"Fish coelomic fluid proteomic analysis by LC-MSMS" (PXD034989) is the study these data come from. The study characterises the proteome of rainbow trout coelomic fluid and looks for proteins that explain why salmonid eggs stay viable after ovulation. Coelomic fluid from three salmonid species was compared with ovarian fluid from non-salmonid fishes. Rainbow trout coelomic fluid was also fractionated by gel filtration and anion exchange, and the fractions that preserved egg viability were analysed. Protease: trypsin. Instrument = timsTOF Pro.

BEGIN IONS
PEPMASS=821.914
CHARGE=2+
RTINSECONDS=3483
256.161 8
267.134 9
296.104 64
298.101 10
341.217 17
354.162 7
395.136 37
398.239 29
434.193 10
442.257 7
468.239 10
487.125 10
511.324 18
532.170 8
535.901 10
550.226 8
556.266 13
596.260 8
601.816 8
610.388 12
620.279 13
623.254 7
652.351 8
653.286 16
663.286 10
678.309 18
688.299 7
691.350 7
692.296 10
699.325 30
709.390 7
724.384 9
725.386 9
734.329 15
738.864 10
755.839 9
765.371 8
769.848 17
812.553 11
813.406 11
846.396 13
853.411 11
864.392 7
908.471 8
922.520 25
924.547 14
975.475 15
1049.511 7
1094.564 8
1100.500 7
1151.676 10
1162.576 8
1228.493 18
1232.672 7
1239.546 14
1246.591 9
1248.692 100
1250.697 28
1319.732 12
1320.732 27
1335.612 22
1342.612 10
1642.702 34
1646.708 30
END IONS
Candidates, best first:
1) C(+57.02)YAPDIANGAVIGPPK (prob. 0.90)
Elemental formula: C73H115N19O22S
Monoisotopic mass: 1641.8185 Da
Share of listed intensity explained: 31%
Backbone bonds with an ion: 6 of 15
Residues whose order the peaks leave open: C1-Y2, P4-A10, P14-K16
Peaks accounted for:
ion	m/z
a2+	296.104
y3+	341.217
b3+	395.136
y4+	398.239
y5+	511.324
y6+	610.388
prec-NH3++	813.406
y13+	1248.692
y14+	1319.732